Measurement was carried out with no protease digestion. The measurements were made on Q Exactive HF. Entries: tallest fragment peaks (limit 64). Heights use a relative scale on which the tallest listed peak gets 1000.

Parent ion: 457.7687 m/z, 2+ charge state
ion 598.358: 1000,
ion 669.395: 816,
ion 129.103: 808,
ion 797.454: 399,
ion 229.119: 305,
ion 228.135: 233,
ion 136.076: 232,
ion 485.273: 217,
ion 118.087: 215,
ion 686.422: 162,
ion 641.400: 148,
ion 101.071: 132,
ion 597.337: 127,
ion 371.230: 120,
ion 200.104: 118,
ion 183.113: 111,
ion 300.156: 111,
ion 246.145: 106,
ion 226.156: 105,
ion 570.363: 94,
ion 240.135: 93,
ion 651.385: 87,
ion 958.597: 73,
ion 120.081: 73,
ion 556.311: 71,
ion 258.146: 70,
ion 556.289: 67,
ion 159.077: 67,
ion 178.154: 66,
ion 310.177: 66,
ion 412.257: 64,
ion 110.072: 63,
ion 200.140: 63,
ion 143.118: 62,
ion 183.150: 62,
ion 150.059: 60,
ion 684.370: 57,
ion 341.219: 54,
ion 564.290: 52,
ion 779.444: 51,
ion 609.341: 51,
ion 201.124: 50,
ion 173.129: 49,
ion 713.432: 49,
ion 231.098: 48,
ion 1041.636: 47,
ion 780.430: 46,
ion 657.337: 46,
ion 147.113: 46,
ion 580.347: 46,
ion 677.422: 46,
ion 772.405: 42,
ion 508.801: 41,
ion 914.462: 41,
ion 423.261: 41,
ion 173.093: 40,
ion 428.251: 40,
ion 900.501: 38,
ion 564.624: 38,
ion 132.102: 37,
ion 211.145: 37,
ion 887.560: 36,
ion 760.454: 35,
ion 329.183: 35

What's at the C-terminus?
Valine (V)

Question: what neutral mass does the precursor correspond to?
913.523 Da, where the mass equals 2 times (m/z − 1.00728).

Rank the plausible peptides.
{"KEIGGLAQV": "99%"}

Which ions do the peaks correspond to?
101.071 [Imm-Q], 118.087 [y1], 200.104 [int. AQ], 228.135 [y2-18], 229.119 [y2-17], 240.135 [b2-18], 246.145 [y2], 258.146 [b2], 300.156 [y3-17], 341.219 [int. IGGL], 371.230 [b3], 412.257 [y4-18], 428.251 [b4], 485.273 [b5], 570.363 [a6], 580.347 [b6-18], 598.358 [b6], 641.400 [a7], 651.385 [b7-18], 669.395 [b7], 779.444 [b8-18], 780.430 [b8-17], 797.454 [b8]